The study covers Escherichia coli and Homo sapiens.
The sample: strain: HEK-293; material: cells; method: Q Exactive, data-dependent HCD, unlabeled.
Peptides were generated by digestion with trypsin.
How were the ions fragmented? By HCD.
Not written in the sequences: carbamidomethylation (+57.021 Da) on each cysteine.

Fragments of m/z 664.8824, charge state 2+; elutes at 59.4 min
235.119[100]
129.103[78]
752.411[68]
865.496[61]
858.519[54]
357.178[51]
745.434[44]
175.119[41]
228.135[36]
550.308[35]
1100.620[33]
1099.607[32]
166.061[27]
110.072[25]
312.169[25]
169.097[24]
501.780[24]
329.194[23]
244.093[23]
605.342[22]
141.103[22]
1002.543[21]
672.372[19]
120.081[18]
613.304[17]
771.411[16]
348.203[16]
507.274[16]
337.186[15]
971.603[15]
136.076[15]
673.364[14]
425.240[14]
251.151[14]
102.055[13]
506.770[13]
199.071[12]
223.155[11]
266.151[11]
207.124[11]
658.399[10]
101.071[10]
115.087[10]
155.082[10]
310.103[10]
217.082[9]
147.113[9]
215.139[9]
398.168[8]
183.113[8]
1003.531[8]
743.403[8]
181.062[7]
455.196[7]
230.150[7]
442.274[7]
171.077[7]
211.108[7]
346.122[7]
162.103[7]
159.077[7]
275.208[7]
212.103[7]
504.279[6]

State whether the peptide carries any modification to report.
No modifications to list.

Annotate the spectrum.
175.119 [y1+], 329.194 [y3+], 442.274 [y4+], 605.342 [y5+], 752.411 [y6+], 865.496 [y7+], 501.780 [y8++], 1099.607 [y9+], 550.308 [y9++], 230.150 [b2+], 312.169 [y3-NH3+], 348.203 [internal PHL], 110.072 [H immonium], 120.081 [F immonium], 136.076 [Y immonium], 1100.620 [y9+ M+1]

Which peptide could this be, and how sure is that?
TKPHLFYIPGR
Posterior probability: 0.99